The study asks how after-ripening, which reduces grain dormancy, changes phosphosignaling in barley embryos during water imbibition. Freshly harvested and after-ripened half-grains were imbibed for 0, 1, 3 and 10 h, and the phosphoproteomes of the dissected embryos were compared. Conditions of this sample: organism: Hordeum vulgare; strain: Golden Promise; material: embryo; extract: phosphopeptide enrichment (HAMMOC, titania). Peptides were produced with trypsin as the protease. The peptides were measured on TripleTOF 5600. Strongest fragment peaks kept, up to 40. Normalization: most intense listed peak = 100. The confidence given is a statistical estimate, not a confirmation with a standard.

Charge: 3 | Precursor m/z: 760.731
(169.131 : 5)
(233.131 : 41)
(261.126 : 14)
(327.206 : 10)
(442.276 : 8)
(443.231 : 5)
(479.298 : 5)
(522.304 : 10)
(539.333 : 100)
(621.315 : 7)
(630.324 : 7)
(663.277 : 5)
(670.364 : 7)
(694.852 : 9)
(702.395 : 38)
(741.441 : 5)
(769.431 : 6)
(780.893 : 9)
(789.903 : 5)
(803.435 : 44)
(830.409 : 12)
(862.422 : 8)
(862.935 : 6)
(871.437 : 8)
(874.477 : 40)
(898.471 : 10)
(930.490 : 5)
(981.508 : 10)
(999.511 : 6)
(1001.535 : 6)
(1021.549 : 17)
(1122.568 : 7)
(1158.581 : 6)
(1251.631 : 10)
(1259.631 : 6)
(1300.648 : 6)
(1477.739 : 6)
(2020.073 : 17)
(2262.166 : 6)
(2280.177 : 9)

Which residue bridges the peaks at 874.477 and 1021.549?
The distance between the peaks is 147.072, which fits the residue mass of phenylalanine (F), 147.068.

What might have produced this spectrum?
#1 M[Oxidation]IPTKPM[Oxidation]VVETFATYPPLGR, 0.99

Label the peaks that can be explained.
233.131 a2 | 261.126 b2 | 327.206 int PTK | 442.276 y4 | 443.231 int PM[Oxidation]VV | 522.304 y5-NH3 | 539.333 y5 | 621.315 b11-H2O(2+) | 630.324 b11(2+) | 670.364 int PTKPM[Oxidation]V | 694.852 b12-H2O(2+) | 702.395 y6 | 780.893 b14-H2O(2+) | 789.903 b14(2+) | 803.435 y7 | 862.422 b15-H2O(2+) | 871.437 b15(2+) | 874.477 y8 | 930.490 b8 | 1001.535 y18-H2O(2+) | 1021.549 y9 | 1158.581 b10 | 1251.631 y11 | 1259.631 b11 | 1477.739 b13 | 2020.073 y18 | 2280.177 prec

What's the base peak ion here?
m/z 539.333 corresponds to y5, i.e. the last 5 residues (PPLGR), charge 1+.